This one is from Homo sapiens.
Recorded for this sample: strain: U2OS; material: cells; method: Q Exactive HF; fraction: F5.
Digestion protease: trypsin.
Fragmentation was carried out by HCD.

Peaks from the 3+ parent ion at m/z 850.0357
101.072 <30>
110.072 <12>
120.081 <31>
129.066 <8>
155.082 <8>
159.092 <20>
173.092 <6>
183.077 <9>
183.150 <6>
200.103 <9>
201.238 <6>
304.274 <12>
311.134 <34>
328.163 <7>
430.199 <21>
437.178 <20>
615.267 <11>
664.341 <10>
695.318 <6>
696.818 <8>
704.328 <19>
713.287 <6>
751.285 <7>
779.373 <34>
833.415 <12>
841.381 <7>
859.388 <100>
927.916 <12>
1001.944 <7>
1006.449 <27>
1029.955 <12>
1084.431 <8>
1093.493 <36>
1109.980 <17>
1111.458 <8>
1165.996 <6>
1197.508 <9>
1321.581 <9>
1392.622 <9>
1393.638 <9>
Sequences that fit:
* EAQC(cam)GFFEWADLSFPFC(cam)NHGK picked at isotope +1 [good, 90%]
Elemental formula: C116H155N29O33S2; Bonds covered: 9 of 20; Stretches of unproven order: E1-Q3, G5-F6, F7-W9, D11-L12, P15-F16, C17-K21
Assigned peaks: 859.388: y7 | 1093.493: y9 | 311.134: b3-H2O | 120.081: immonium F | 101.072: immonium Q | 1006.449: y8 | 430.199: y7^2 | 159.092: immonium W | 1109.980: y18^2 | 1029.955: y17^2 | 110.072: immonium H | 927.916: y15^2 | 615.267: y5 | 200.103: int AQ | 1393.638: y12+i | 183.077: b2-H2O | 1321.581: y11 | 1392.622: y12 | 696.818: y12^2 | 713.287: int PFC(cam)NHG | 173.092: a2